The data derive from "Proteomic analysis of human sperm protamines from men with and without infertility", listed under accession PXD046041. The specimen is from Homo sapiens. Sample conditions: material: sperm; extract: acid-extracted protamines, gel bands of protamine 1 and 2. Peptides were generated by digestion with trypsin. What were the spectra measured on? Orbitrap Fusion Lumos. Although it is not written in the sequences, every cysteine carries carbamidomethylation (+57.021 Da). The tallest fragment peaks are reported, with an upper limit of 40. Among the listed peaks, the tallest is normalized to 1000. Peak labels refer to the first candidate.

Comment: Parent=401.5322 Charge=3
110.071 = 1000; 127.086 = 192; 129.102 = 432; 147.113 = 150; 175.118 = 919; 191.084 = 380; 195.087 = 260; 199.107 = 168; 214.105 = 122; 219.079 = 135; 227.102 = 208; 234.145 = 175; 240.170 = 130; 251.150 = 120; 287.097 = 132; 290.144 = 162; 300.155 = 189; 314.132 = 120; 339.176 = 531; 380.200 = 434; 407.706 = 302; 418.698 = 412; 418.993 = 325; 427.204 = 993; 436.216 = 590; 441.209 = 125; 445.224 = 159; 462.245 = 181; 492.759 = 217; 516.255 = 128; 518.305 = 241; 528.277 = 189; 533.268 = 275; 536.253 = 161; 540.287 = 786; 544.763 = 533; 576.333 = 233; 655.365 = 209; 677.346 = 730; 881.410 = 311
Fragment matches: y1+ at 175.118 | y2+ at 290.144 | y3+ at 427.204 | y3++ at 214.105 | y4+ at 540.287 | y5+ at 677.346 | y5++ at 339.176 | y6++ at 407.706 | y7++ at 436.216 | y8++ at 492.759 | y9++ at 528.277 | b2+ at 219.079 | b5-CH4SO+ at 462.245 | a2+ at 191.084 | p-CH4SO+++ at 380.200 | int. GH at 195.087 | int. HI at 251.150 | Imm-H at 110.071
ID: M[+15.9949]AIGHHIHDR, very strong, 99%
Chemical formula: C50H79N19O14S
Calculated monoisotopic mass: 1201.5775 Da
Precursor error: -2.2 ppm
Explained intensity: 62%
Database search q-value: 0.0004
Organism: Homo sapiens
Precursor neutral mass: 1201.575 Da